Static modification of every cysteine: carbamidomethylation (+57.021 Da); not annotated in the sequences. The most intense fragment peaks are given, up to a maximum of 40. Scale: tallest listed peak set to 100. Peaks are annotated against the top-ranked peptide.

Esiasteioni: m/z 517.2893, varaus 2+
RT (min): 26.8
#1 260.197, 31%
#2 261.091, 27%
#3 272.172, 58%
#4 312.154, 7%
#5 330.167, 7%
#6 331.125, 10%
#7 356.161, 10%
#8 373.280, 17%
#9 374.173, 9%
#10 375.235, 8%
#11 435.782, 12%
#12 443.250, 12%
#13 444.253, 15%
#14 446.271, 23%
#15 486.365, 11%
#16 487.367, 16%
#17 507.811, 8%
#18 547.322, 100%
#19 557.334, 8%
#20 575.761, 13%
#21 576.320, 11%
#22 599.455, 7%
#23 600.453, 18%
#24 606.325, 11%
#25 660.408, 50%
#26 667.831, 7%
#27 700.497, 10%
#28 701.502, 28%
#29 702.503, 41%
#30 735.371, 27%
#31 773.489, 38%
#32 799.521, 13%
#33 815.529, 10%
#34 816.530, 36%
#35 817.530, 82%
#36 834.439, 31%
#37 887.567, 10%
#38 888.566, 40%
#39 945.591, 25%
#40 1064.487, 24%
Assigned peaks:
y3+	375.235
y4+	446.271
y5+	547.322
y6+	660.408
y7+	773.489
b2+	261.091
b3+	374.173
y8-NH3++	444.253
b3-H2O+	356.161
Likeliest peptide: EMLITALSR
Match confidence: 99%
Chemical formula: C44H80N12O14S | Calculated mass: 1032.5638 Da | Error: +0.3 ppm | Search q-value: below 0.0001 | Protein match: Probable ATP-binding protein YbiT (MXAN_0622, Q1DEN3) | Protein positions: 479-487 | Organism: Myxococcus xanthus
Likely also present: SGADTLLIIK, charge 2, m/z 515.81; its peaks: y2+ 260.197, b4+ 331.125, y3+ 373.280, y4+ 486.365, y6+ 700.497, y7+ 815.529

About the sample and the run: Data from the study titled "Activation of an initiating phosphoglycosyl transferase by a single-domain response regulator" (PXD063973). This one is from Myxococcus xanthus DK 1622. Conditions of this sample: strain: DK1622 background; material: cells. Cleavage enzyme: trypsin. Acquisition: HCD on Orbitrap Exploris 480.